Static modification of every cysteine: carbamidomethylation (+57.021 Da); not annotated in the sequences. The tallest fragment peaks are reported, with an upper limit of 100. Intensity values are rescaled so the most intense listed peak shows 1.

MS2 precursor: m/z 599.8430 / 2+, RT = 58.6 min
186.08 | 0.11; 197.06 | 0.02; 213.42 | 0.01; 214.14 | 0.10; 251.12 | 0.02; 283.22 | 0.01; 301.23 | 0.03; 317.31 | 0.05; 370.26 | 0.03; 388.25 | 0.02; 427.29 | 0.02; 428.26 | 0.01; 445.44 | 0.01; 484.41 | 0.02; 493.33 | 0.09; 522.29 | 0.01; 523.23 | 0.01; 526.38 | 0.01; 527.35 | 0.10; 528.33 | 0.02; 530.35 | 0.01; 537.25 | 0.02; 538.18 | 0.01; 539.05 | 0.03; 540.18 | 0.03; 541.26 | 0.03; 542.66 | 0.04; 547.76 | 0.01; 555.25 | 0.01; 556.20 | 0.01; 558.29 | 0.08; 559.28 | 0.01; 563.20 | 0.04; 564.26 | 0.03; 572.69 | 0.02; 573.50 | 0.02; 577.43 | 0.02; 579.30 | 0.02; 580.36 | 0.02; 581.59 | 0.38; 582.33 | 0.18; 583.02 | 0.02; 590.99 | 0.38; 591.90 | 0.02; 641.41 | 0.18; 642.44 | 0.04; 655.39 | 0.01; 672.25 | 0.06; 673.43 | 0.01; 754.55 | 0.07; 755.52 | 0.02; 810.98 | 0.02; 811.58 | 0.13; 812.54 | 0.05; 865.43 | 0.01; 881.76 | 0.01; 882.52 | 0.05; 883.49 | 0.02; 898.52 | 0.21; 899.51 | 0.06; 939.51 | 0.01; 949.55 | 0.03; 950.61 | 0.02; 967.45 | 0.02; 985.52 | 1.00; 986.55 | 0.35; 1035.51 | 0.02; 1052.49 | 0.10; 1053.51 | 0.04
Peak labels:
y3 +GIK 317.31
y5 +PI 527.35
y6 +N 641.41
y7 +I 754.55
y8 +G 811.58
y9 +S 898.52
y10 +S 985.52
y10²⁺ 493.33
b2 +NV 214.14
b3 +S 301.23
b6 +SGI 558.29
b7 +N 672.25
b9 +PI 882.52
b11 +GI 1052.49
b4-H2O 370.26
b6-H2O 540.18
a2 186.08
p-H2O²⁺ 590.99
y5+i 528.33
b6+i 559.28
y6+i 642.44
b7+i 673.43
y7+i 755.52
y8+i 812.54
b9+i 883.49
y9+i 899.51
y10+i 986.55
b11+i 1053.51
Ranking:
  NVSSGINPIGIK 99%
Mods: none
Precursor error: -0.2 ppm
Backbone bonds with an ion: 8 of 11
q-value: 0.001
Protein's organism: Borreliella burgdorferi
Order not fixed by the main ion series: N1-V2, P8-I9, G10-I11

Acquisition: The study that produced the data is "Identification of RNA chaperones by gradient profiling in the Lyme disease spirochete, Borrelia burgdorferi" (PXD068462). Taxon: Borreliella burgdorferi. The proteins were cleaved with trypsin. Precursors were fragmented using CID; instrument: LTQ Orbitrap Velos. Fragment m/z values are accurate only to about 0.5.